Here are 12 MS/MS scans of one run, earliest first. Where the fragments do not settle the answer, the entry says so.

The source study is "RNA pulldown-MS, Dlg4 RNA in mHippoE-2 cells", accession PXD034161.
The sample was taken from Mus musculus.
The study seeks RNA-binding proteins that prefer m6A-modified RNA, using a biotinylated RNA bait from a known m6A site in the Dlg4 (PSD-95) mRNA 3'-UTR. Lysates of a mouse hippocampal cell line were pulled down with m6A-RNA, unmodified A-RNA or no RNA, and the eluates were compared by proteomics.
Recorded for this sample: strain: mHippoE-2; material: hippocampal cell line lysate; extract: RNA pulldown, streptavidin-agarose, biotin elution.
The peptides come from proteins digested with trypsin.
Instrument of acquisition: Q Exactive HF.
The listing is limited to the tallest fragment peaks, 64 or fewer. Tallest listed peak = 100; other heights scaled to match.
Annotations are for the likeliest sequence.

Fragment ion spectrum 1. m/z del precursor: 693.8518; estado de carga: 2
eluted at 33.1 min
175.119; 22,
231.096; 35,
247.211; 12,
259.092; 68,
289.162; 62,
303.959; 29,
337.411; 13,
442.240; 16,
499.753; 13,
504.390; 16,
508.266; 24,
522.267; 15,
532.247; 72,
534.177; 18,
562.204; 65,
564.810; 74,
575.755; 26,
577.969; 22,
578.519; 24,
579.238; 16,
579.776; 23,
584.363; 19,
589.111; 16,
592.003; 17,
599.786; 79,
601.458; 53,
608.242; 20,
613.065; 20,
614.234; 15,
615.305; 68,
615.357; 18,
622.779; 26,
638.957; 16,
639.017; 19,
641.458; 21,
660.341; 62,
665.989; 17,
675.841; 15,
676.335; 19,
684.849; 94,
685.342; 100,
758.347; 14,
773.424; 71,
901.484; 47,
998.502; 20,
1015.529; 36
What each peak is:
175.119,y1 +R
289.162,y2 +N
532.247,y4 +NE
660.341,y5 +K
773.424,y6 +L
901.484,y7 +Q
1015.529,y8 +N
508.266,y8 2+
564.810,y9 2+ +L
259.092,b2 +EE
442.240,y7-H2O 2+
998.502,y8-NH3
499.753,y8-NH3 2+
231.096,a2
684.849,parent-H2O 2+
685.342,parent-NH3 2+
Top candidate: EELNQLKNENR
Match probability: 99%
PTMs: none; Intensity explained: 52%

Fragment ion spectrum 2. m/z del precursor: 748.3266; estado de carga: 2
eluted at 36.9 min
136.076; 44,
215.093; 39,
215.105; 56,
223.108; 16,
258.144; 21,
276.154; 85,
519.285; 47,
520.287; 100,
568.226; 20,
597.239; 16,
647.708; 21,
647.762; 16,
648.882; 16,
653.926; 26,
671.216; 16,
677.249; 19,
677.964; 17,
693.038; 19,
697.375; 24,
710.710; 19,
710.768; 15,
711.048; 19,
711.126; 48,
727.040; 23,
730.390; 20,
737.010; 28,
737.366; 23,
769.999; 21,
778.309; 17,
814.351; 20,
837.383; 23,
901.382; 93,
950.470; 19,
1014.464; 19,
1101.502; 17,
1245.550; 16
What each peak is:
814.351,y7
901.382,y8 +S
1014.464,y9 +L
1101.502,y10 +S
1245.550,y12 +GS
837.383,y8-CH4SO
950.470,y9-CH4SO
223.108,a2
136.076,Y immonium
Top candidate: YSGSSLSNM(ox)GAYSR
Match probability: 90%
PTMs: oxidation on M9; Intensity explained: 25%

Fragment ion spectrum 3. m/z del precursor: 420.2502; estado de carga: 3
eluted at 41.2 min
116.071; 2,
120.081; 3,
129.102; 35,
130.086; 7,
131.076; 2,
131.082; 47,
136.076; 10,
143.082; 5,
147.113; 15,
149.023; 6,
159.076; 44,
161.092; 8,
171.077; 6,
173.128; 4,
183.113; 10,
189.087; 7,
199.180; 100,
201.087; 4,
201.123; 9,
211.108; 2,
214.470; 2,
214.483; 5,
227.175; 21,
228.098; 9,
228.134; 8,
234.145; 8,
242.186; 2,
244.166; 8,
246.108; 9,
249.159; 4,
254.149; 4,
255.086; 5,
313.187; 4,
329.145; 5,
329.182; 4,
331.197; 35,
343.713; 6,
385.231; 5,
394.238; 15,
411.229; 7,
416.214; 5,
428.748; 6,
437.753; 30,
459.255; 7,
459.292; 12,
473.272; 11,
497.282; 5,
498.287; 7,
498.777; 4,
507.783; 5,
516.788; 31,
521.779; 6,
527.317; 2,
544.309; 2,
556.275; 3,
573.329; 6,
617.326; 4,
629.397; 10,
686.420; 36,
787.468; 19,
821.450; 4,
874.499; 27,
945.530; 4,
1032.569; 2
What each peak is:
147.113,y1 +K
234.145,y2 +S
331.197,y3 +P
459.292,y4 +K
629.397,y6 +GL
686.420,y7 +G
343.713,y7 2+
787.468,y8 +T
394.238,y8 2+
874.499,y9 +S
437.753,y9 2+
945.530,y10 +A
473.272,y10 2+
1032.569,y11 +S
516.788,y11 2+
227.175,b2 +LL
573.329,b6
129.102,y1-H2O
130.086,y1-NH3
313.187,y3-H2O
385.231,y8-H2O 2+
428.748,y9-H2O 2+
507.783,y11-H2O 2+
199.180,a2
131.082,int(SA-CO)
159.076,int(SA)
161.092,int(ST-CO)
171.077,int(ST-H2O)
173.128,int(LS-CO)
183.113,int(LS-H2O)
189.087,int(ST)
201.123,int(LS)
228.098,int(SAS-H2O)
228.134,int(GGL)
242.186,int(LK)
246.108,int(SAS)
329.182,int(TGGL)
Top candidate: LLSASTGGLKPSK
Match probability: 99%
PTMs: none; Intensity explained: 83%

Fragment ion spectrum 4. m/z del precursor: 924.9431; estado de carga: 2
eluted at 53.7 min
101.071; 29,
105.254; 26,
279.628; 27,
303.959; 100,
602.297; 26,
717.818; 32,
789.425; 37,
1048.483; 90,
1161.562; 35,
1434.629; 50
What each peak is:
602.297,y5
1048.483,y9
1161.562,y10 +L
101.071,Q immonium
Top candidate: TSQEELLAEM(ox)VQGQNR
Match probability: 60%

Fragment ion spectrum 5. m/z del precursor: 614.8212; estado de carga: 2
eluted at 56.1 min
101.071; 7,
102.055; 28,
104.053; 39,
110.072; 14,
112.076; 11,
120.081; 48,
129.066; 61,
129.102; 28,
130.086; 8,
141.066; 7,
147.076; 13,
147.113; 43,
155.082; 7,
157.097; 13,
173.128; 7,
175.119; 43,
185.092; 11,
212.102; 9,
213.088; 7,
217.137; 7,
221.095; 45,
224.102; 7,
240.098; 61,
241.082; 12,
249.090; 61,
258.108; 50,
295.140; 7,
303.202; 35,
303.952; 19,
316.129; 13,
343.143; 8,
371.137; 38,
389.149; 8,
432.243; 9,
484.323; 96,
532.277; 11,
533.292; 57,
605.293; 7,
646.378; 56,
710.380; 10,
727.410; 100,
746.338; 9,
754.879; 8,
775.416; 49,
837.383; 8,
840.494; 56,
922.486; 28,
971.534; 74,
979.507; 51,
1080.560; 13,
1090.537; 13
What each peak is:
175.119,y1 +R
484.323,y4 +PLV
727.410,y6 +NE
840.494,y7 +L
971.534,y8 +M
258.108,b2 +EQ
389.149,b3 +M
710.380,y6-NH3
240.098,b2-H2O
241.082,b2-NH3
371.137,b3-H2O
102.055,a1
101.071,Q immonium
104.053,M immonium
Top candidate: EQMLNEPLVR
Match probability: 99%
PTMs: none; Intensity explained: 44%

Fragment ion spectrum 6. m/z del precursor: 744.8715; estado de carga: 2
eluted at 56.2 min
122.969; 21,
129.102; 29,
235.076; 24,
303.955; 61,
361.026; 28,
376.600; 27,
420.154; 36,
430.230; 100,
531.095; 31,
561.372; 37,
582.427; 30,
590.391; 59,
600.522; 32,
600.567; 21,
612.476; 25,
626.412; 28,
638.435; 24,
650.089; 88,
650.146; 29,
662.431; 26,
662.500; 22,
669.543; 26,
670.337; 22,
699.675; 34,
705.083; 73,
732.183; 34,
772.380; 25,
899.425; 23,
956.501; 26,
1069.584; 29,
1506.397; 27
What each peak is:
430.230,y4
772.380,y7 +QVD
956.501,y9 +AI
1069.584,y10 +L
235.076,b2 +M(ox)S
420.154,b4 +NA
129.102,y1-H2O
Top candidate: M(ox)SNALAIQVDPEGK
Match probability: 90%
PTMs: oxidation on M1; Intensity explained: 25%

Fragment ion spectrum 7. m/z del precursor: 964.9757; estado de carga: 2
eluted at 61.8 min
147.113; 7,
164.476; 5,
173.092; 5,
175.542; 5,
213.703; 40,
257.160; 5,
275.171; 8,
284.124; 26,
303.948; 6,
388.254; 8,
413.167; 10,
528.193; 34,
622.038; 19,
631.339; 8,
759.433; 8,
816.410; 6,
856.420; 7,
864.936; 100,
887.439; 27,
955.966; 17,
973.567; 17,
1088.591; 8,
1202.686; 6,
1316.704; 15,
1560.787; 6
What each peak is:
147.113,y1 +K
275.171,y2 +Q
388.254,y3 +L
631.339,y5 +QD
759.433,y6 +K
973.567,y8 +TL
1088.591,y9 +D
1316.704,y11 +DI
1560.787,y13 +DE
816.410,y14 2+ +A
864.936,y15 2+ +P
257.160,y2-H2O
856.420,y15-NH3 2+
173.092,a2
955.966,parent-H2O 2+
284.124,int(PAD)
413.167,int(PADE)
528.193,int(PADED)
Top candidate: EAPADEDIDTLKQDLQK
Match probability: 99%
PTMs: none; Intensity explained: 73%

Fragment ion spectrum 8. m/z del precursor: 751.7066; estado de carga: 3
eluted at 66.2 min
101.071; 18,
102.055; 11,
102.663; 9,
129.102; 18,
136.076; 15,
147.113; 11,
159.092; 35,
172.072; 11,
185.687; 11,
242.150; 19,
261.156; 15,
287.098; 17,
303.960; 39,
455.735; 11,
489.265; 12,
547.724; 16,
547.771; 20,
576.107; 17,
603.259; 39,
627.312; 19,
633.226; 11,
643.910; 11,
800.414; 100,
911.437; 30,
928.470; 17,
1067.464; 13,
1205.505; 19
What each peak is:
147.113,y1 +K
261.156,y2 +N
489.265,y4 +LD
800.414,y7 +PDV
928.470,y8 +Q
172.072,b2 +NG
287.098,b3 +D
627.312,b6 +INL
129.102,y1-H2O
911.437,y8-NH3
455.735,y8-H2O 2+
1067.464,b10-NH3
242.150,int(LQ)
101.071,Q immonium
102.055,E immonium
Top candidate: NGDINLQEAEIQQPDVLDNK
Match probability: 90%
PTMs: none; Intensity explained: 57%

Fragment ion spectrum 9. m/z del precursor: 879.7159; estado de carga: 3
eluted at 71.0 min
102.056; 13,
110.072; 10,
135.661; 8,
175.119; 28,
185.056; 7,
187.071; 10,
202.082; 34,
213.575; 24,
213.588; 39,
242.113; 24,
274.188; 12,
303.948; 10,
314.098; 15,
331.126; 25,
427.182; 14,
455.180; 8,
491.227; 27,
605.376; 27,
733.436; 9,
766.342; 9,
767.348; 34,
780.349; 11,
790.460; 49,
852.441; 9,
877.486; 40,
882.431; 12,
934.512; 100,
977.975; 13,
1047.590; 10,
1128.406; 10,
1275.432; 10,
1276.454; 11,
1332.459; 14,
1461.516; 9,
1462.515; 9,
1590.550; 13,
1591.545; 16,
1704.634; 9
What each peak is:
175.119,y1 +R
274.188,y2 +V
605.376,y5 +FAI
733.436,y6 +Q
790.460,y7 +G
877.486,y8 +S
934.512,y9 +G
1047.590,y10 +L
455.180,b4
1128.406,b9
1275.432,b10 +M(ox)
1332.459,b11 +G
1461.516,b12 +E
1590.550,b13 +E
427.182,a4
187.071,int(GE)
202.082,int(GSG)
102.056,E immonium
110.072,H immonium
1462.515,b12 isotope
1591.545,b13 isotope
Top candidate: (pyro)-QEDVEDHYEM(ox)GEELGSGQFAIVR
Match probability: 99%
PTMs: cyclisation to pyroglutamate on the N-terminus and oxidation on M10; Intensity explained: 61%

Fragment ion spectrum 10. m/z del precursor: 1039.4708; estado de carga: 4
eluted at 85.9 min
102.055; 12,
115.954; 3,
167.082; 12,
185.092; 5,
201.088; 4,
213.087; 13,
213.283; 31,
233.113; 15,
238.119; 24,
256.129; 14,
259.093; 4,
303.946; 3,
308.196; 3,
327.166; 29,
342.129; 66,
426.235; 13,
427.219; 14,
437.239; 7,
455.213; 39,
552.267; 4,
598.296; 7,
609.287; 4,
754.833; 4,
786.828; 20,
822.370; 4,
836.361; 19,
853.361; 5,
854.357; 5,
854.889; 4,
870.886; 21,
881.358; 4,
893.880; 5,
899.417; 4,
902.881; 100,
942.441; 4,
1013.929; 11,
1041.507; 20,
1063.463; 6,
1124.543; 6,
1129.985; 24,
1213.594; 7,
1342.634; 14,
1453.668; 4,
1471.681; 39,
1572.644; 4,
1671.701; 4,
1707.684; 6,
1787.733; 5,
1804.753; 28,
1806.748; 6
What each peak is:
233.113,y2 +VD
881.358,y7
1707.684,y15
854.357,y15 2+
1804.753,y16 +P
902.881,y16 2+
1129.985,y20 2+
942.441,b9
1041.507,b10 +V
1213.594,b12 +TA
1342.634,b13 +E
1471.681,b14 +E
1787.733,y16-NH3
870.886,y16-CH4SO 2+
893.880,y16-H2O 2+
1124.543,b11-H2O
1453.668,b14-H2O
167.082,int(PS-H2O)
185.092,int(PS)
201.088,int(AE)
213.087,int(PD)
238.119,int(PSA-H2O)
256.129,int(PSA)
259.093,int(EE)
308.196,int(IPP)
327.166,int(PSAA)
342.129,int(PDE)
426.235,int(PSAAV)
437.239,int(EIPP)
455.213,int(PDEI)
552.267,int(PDEIP)
609.287,int(PPLEGD)
102.055,E immonium
Top candidate: LGLGIDEDEVTAEEPSAAVPDEIPPLEGDEDASRM(ox)EEVD
Match probability: 90%
PTMs: oxidation on M35; Intensity explained: 79%

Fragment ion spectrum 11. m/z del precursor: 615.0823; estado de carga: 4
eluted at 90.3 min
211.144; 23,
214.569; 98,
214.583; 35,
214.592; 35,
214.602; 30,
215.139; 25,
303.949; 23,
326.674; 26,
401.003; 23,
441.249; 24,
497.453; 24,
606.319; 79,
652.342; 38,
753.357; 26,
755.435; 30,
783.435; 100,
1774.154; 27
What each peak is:
606.319,y6
753.357,y7 +M(ox)
215.139,b2 +TL
783.435,b7
652.342,b6-H2O
326.674,b6-H2O 2+
211.144,int(LP)
Top candidate: TLRDPSLPLLELQDIM(ox)TSVSGR
Match probability: 60%

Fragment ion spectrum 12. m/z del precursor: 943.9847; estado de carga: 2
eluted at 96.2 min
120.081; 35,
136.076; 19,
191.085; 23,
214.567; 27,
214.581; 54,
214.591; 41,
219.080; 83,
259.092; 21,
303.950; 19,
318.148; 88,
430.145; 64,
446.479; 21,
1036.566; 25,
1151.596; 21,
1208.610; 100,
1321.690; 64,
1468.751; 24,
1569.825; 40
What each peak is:
1569.825,y13
318.148,b3 +M(ox)LG
120.081,F immonium
136.076,Y immonium
Top candidate: M(ox)LGMYVPDRFALKSSR
Match probability: 55%